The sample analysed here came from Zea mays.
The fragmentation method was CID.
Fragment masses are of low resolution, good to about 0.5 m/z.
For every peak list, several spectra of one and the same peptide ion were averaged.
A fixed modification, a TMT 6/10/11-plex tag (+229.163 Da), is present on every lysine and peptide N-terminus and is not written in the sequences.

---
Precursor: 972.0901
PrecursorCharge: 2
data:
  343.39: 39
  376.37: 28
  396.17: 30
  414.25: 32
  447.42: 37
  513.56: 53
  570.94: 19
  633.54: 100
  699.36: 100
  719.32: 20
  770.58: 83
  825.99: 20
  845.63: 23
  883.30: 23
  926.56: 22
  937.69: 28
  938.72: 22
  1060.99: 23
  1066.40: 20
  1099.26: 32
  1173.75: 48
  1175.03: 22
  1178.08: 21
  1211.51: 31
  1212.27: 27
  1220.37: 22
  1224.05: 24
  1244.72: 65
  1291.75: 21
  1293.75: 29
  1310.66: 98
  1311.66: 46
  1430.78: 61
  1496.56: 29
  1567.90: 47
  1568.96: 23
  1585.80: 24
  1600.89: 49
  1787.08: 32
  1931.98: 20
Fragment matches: 343.39 -> b1; 376.37 -> y1; 396.17 -> b2-H2O; 414.25 -> b2; 447.42 -> y2; 513.56 -> b3; 633.54 -> y3; 699.36 -> b5; 770.58 -> b6; 845.63 -> y5; 883.30 -> b7; 1173.75 -> y8; 1211.51 -> b10; 1244.72 -> y9; 1293.75 -> b11-NH3; 1310.66 -> b11; 1311.66 -> b11+i; 1430.78 -> y11; 1496.56 -> b12; 1567.90 -> b13; 1568.96 -> b13+i; 1600.89 -> y13
Possible peptides: {"LAVGEALTNLVWAK": "99%"}
Modified residues: only the fixed ones
Stretches of unproven order: G4-E5, T8-N9